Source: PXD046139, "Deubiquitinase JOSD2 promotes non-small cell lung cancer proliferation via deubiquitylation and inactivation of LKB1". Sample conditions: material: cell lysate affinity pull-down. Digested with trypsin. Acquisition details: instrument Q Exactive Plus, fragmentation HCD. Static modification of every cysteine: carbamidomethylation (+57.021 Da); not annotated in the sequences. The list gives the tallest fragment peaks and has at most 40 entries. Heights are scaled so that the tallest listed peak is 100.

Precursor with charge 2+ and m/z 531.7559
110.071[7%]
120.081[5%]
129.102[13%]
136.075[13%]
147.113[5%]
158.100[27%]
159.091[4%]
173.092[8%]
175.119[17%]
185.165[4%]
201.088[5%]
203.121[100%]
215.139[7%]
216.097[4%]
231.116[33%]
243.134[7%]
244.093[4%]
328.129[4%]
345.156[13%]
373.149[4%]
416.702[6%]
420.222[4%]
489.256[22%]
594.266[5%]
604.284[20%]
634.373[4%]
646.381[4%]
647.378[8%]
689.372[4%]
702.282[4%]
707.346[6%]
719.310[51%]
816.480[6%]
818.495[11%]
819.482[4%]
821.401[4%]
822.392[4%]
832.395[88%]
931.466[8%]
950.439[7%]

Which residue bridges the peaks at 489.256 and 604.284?
They sit 115.028 apart, and that matches aspartate (D) (residue mass 115.027).

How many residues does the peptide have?
Number of residues: 8.

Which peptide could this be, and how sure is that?
#1 MVLN[Deamidated]DWQR [0.99]

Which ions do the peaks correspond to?
159.091 -> imm W, 175.119 -> y(1)+, 203.121 -> a(2)+, 231.116 -> b(2)+, 416.702 -> y(6)++, 489.256 -> y(3)+, 604.284 -> y(4)+, 702.282 -> y(5)-NH3+, 719.310 -> y(5)+, 832.395 -> y(6)+, 931.466 -> y(7)+

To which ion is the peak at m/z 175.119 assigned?
The ion y(1)+ gives the peak at m/z 175.119; it corresponds to the last residue (R), charge 1+.

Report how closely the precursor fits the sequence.
Theory gives m/z 531.7555; the error is then +0.8 ppm.

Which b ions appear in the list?
b2.